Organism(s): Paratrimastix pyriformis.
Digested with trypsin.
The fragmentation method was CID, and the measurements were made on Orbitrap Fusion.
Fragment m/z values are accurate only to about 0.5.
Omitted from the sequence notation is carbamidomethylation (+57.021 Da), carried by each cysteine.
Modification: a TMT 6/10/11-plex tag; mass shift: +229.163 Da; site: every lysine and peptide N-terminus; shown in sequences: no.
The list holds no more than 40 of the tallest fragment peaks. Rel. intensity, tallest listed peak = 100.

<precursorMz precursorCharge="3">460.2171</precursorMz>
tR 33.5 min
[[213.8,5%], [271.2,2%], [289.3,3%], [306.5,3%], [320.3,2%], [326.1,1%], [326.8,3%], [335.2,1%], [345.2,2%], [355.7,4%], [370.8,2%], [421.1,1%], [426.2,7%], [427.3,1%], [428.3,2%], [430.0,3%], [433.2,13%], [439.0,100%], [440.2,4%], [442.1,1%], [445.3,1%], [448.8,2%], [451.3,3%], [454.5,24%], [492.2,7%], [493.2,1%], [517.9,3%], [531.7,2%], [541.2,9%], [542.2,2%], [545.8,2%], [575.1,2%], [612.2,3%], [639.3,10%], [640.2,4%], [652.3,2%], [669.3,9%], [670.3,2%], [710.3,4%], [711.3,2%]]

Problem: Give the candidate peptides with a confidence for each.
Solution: DM[Oxidation]FAQDHNR (almost certain)

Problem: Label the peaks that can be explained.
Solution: 454.5 p-H2O 3+; 639.3 b(3); 669.3 y(5); 541.2 y(4); 426.2 y(3); 492.2 b(2); 710.3 b(4); 640.2 b(3) 13C; 355.7 b(4) 2+; 517.9 y(8) 2+; 670.3 y(5) 13C; 370.8 y(6) 2+; 545.8 b(7) 2+; 345.2 b(1); 711.3 b(4) 13C; 542.2 y(4) 13C; 427.3 y(3) 13C; 493.2 b(2) 13C

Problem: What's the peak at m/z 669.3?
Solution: m/z 669.3, ion y(5), the last 5 residues (QDHNR), charge 1+.

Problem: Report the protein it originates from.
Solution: Glucose-6-phosphate isomerase (GPI, A0SNW8), residues 20 to 28.

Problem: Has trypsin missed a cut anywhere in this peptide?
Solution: None were missed.

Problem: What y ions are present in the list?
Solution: y3, y4, y5, y6 and y8.